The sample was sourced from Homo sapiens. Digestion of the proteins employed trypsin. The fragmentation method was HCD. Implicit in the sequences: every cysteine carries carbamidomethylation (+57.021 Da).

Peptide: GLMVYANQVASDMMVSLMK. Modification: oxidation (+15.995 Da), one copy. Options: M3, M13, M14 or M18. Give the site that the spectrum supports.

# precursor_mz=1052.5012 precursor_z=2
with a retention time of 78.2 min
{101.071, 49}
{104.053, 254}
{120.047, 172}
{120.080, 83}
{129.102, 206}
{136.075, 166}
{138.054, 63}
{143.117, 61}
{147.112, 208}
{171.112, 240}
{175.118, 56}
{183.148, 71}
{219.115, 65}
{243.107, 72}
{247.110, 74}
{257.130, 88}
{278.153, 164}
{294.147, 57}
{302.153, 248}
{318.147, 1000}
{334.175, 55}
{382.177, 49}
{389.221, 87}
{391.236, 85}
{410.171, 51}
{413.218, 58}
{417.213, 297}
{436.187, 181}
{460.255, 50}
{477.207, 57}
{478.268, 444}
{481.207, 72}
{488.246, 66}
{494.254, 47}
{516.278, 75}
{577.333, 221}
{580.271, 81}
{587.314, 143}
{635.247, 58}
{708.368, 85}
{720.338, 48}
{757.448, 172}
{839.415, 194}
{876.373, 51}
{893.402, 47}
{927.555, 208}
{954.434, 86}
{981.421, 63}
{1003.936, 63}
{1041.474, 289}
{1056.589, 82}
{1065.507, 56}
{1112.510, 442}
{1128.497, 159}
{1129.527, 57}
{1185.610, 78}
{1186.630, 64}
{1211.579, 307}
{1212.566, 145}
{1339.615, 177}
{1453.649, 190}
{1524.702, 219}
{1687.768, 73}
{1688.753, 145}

The peptide is GLM(+15.99)VYANQVASDMMVSLMK; the site is M3. M3 accounts for b3 at 318.147, y10 at 1112.510 and y11 at 1211.579, which M13 cannot do. When tested against b3 at 318.147, y10 at 1112.510 and y11 at 1211.579, the placement at M3 holds and the placement at M14 does not. The modification must be on M3, not on M18, to fit b3 at 318.147, y4 at 478.268 and y10 at 1112.510.

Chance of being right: 99%
Ions assigned:
318.147: b3
478.268: y4
1112.510: y10
1211.579: y11
417.213: b4
1041.474: y9
104.053: immonium M
171.112: b2
577.333: y5
1524.702: y14
147.112: y1
129.102: y1-H2O
839.415: y7
1453.649: y13
1339.615: y12
136.075: immonium Y
278.153: y2
587.314: b6-CH4SO
389.221: a4
954.434: y8
391.236: y3
708.368: y6
580.271: b5
516.278: b5-CH4SO
247.110: M(+15.99)V internal
1687.768: y15
243.107: NQ internal
481.207: M(+15.99)VYA internal
219.115: M(+15.99)V-CO internal
143.117: a2
477.207: YANQ internal
334.175: VYA internal
876.373: b8-NH3
410.171: M(+15.99)VY internal
460.255: y4-H2O
101.071: immonium Q
893.402: b8